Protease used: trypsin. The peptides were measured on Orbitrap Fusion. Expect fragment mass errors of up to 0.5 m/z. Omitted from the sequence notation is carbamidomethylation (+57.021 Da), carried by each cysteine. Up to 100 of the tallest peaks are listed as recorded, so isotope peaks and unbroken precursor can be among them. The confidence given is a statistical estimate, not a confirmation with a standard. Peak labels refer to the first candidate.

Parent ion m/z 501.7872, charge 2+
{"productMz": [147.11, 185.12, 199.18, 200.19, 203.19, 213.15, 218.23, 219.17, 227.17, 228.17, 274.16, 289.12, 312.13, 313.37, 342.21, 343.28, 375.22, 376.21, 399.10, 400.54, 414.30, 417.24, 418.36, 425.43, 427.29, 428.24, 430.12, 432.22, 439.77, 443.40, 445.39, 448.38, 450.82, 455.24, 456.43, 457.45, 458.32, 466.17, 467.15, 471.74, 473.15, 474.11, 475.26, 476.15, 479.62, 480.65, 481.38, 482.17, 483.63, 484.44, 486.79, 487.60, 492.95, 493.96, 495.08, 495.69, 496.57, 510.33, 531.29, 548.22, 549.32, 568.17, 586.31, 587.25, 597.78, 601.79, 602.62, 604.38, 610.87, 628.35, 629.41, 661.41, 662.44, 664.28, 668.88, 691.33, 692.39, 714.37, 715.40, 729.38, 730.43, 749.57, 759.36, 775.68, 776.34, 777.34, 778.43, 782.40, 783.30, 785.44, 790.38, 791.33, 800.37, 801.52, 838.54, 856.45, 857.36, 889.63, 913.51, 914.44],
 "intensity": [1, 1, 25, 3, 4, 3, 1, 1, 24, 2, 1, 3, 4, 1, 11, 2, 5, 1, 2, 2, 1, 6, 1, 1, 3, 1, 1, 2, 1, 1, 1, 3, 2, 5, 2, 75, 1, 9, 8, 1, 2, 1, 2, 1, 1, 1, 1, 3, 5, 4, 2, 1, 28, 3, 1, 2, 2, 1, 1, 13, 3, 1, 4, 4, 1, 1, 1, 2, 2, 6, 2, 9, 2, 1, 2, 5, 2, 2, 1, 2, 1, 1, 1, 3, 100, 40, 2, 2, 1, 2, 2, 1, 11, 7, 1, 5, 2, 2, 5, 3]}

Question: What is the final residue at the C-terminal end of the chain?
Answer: Lysine [K].

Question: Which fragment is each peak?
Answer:
mz,ion
289.12,y3
417.24,y4
548.22,y5
661.41,y6
776.34,y7
227.17,b2
342.21,b3
455.24,b4
586.31,b5
785.44,b7
856.45,b8
199.18,a2
427.29,a4
492.95,precursor-18(2+)
418.36,y4+i
549.32,y5+i
662.44,y6+i
777.34,y7+i
857.36,b8+i

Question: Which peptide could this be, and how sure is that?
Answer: LIDLMQAAK
Confidence in the match: 0.99

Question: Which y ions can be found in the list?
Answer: y3, y4, y5, y6 and y7.

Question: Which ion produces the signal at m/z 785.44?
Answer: The peak at m/z 785.44 belongs to b7, i.e. the first 7 residues (LIDLMQA), charge 1+.

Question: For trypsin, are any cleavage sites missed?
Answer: No missed sites.